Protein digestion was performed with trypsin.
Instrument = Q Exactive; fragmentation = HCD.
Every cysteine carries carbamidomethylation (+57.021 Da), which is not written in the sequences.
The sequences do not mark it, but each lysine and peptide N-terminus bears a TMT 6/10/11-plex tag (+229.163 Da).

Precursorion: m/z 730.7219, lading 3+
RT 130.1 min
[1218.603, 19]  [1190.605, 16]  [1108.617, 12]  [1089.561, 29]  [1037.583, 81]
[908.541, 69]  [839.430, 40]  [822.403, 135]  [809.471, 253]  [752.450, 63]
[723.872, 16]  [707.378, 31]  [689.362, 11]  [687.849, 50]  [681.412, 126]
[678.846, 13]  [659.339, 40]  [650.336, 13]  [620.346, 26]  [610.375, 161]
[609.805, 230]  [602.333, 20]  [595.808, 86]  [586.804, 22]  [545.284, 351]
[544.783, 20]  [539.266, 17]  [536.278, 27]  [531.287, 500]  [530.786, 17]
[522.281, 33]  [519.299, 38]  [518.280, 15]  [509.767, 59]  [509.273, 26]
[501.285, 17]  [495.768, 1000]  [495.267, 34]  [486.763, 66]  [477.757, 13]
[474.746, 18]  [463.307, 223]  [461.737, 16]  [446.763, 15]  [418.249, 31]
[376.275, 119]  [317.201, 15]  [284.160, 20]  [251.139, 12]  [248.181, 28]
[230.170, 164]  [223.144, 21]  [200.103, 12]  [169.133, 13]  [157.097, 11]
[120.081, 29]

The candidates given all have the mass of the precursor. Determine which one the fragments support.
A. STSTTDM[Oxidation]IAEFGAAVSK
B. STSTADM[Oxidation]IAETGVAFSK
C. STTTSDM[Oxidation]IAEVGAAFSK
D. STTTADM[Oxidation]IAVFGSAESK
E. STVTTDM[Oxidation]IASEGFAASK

C = STTTSDM[Oxidation]IAEVGAAFSK. Ion types: b and y; matched: 10 for A, 6 for B, 15 for C, 7 for D and 7 for E.

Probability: 90%
Labelled peaks: 120.081 is immonium F; 200.103 is internal GAA; 230.170 is cleaved tag; 317.201 is b1+; 376.275 is y1+; 418.249 is b2+; 463.307 is y2+; 501.285 is b3-H2O+; 519.299 is b3+; 602.333 is b4-H2O+; 610.375 is y3+; 620.346 is b4+; 681.412 is y4+; 689.362 is b5-H2O+; 707.378 is b5+; 752.450 is y5+; 809.471 is y6+; 822.403 is b6+; 908.541 is y7+; 1037.583 is y8+; 1089.561 is b9-CH4SO+; 1108.617 is y9+; 1218.603 is b10-CH4SO+